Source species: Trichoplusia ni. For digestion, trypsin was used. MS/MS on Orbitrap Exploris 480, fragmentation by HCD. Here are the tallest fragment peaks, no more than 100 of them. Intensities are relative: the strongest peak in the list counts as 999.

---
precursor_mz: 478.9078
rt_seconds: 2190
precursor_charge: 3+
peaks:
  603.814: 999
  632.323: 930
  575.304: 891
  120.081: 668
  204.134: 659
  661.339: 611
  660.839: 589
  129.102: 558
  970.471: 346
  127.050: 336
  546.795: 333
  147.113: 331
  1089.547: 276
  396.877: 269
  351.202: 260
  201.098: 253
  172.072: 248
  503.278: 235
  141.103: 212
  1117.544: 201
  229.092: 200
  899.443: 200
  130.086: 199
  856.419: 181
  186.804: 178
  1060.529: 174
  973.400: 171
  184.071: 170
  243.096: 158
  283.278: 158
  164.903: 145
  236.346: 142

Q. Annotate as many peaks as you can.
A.
147.11	y1 +K
204.13	y2 +G
351.20	y3 +F
503.28	y10^2
546.80	y11^2 +S
575.30	y12^2 +G
603.81	y13^2 +G
632.32	y14^2 +G
660.84	y15^2 +G
172.07	b3 +GGG
229.09	b4 +G
899.44	b11
129.10	y1-H2O
130.09	y1-NH3
201.10	a4
120.08	immonium F
661.34	y15^2 isotope

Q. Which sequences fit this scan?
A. GGGGGGSIREAGGAFGK [0.99]

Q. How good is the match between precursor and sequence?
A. The theoretical m/z is 478.9077, which gives an error of +0.3 ppm.

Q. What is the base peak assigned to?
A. m/z 603.814 = y13^2; the last 13 residues (GGSIREAGGAFGK), charge 2+.